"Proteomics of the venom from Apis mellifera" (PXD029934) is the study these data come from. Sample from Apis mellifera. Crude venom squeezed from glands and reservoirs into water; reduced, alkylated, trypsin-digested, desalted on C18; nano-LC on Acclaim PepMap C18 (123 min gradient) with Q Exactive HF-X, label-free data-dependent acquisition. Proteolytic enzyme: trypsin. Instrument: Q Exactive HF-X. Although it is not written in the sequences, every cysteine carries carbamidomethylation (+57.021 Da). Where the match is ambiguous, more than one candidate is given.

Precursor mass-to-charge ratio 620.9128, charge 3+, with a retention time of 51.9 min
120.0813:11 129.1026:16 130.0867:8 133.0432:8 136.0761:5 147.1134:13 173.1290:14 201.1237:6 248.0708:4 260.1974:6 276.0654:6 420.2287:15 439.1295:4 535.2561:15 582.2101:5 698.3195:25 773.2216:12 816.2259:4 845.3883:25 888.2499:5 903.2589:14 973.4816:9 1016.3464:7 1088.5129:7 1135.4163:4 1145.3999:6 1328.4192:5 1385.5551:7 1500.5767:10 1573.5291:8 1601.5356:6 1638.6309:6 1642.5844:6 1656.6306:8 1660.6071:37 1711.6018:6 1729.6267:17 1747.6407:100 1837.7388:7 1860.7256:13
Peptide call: LSCDCDDKFYDCLK with a sodium ion in place of a proton (+21.982 Da); the site is not settled (strong, 90%)
Measured neutral mass: 1859.717 Da
Explained peaks:
120.0813 11 F immonium
129.1026 16 y1-H2O
130.0867 8 y1-NH3
133.0432 8 C(cam) immonium
136.0761 5 Y immonium
147.1134 13 y1
173.1290 14 a2
201.1237 6 b2
248.0708 4 int SC
260.1974 6 y2
276.0654 6 int CD
420.2287 15 y3
439.1295 4 int YDC
535.2561 15 y4
582.2101 5 b9++
698.3195 25 y5
773.2216 12 b6
816.2259 4 none
845.3883 25 y6
888.2499 5 b7
903.2589 14 none
973.4816 9 y7
1016.3464 7 b8
1088.5129 7 y8
1135.4163 4 none
1145.3999 6 b9-H2O
1328.4192 5 none
1385.5551 7 none
1500.5767 10 y11
1573.5291 8 none
1601.5356 6 b12
1638.6309 6 none
1642.5844 6 y12-H2O
1656.6306 8 none
1660.6071 37 y12
1711.6018 6 none
1729.6267 17 y13-H2O
1747.6407 100 y13
1837.7388 7 none
1860.7256 13 p